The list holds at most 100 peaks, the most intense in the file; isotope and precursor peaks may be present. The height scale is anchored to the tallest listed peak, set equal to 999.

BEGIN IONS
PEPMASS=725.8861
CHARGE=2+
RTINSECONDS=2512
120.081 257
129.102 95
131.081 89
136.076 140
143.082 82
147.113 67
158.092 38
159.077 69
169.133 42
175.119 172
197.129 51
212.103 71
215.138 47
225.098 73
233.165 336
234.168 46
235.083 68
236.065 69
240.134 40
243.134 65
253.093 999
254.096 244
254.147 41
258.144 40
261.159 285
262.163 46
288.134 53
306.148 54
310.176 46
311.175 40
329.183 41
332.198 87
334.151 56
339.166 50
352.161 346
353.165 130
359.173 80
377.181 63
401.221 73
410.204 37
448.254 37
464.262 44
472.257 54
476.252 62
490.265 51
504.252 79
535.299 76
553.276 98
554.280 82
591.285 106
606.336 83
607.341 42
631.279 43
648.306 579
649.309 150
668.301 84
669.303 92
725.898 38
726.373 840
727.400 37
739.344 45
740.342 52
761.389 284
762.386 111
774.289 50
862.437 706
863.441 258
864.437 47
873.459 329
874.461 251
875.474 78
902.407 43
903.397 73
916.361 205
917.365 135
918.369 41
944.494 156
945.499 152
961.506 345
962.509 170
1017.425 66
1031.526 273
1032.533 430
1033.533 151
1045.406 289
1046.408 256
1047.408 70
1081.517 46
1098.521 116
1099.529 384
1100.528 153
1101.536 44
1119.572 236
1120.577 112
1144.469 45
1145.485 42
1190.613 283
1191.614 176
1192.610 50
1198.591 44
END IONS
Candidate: IFASAVTIGSGGSAGR
Probability correct: 99%
Next best: none found
Mods: none; Theoretical neutral mass: 1449.7576 Da; Bond coverage: 10 of 15; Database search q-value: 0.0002; Stretches of unproven order: I1-F2, G11-G15
Interpreted peaks: 175.119 y1 | 504.252 y6 | 591.285 y7 | 648.306 y8 | 761.389 y9 | 862.437 y10 | 961.506 y11 | 1032.533 y12 | 1119.572 y13 | 1190.613 y14 | 261.159 b2 | 332.198 b3 | 490.265 b5 | 158.092 y1-NH3 | 631.279 y8-NH3 | 401.221 b4-H2O | 472.257 b5-H2O | 233.165 a2 | 131.081 internal-AS-CO | 159.077 internal-AS | 197.129 internal-TI-H2O | 215.138 internal-TI | 240.134 internal-SAV-H2O | 258.144 internal-SAV | 329.183 internal-ASAV | 377.181 internal-FASA | 120.081 imm F | 234.168 a2 isotope | 262.163 b2 isotope | 649.309 y8 isotope | 762.386 y9 isotope | 863.441 y10 isotope | 864.437 y10 2nd isotope | 962.509 y11 isotope | 1033.533 y12 isotope | 1120.577 y13 isotope | 1191.614 y14 isotope | 1192.610 y14 2nd isotope

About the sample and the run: Digestion: trypsin. Run on Orbitrap Exploris 480, fragmented with HCD.